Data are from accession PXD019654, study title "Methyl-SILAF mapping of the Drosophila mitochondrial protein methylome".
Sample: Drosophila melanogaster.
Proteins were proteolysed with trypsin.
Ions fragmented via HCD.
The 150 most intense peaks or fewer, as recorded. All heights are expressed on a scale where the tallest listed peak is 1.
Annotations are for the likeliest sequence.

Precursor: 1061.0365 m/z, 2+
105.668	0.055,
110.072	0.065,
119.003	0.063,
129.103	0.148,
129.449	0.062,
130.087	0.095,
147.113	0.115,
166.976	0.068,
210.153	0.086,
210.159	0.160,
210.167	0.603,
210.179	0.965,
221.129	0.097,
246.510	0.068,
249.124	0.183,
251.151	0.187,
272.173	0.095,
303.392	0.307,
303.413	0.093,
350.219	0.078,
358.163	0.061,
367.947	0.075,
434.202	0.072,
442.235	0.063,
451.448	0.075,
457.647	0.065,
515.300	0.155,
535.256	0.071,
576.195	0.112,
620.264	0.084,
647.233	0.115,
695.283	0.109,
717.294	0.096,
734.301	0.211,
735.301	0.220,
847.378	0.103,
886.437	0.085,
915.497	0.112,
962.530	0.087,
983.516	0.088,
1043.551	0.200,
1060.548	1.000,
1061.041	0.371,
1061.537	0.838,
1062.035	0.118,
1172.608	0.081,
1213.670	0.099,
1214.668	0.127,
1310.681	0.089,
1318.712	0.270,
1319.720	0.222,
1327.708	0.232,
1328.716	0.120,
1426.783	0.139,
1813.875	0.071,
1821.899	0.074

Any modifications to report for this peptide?
Yes, as follows: carbamidomethylation on C6.

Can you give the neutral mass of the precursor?
Neutral mass: 2120.058 Da; formula: (m/z − 1.00728) × 2.

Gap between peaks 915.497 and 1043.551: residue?
gap=128.054; residue=glutamine (Q); residue mass=128.059

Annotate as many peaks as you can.
y12 (1327.708), y9 (1043.551), b2 (249.124), y1-H2O (129.103), y13 (1426.783), y11 M+1 (1214.668), y12 M+1 (1328.716), y1 (147.113), y8 (915.497), b6 (695.283), y11 (1213.670), a2 (221.129), y1-NH3 (130.087), y12-NH3 (1310.681), y16 2+ (886.437), internal-FTAN (434.202), b5 (535.256)

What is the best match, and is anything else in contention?
TFTANC(cam)VNGIQANRENIAK (99%)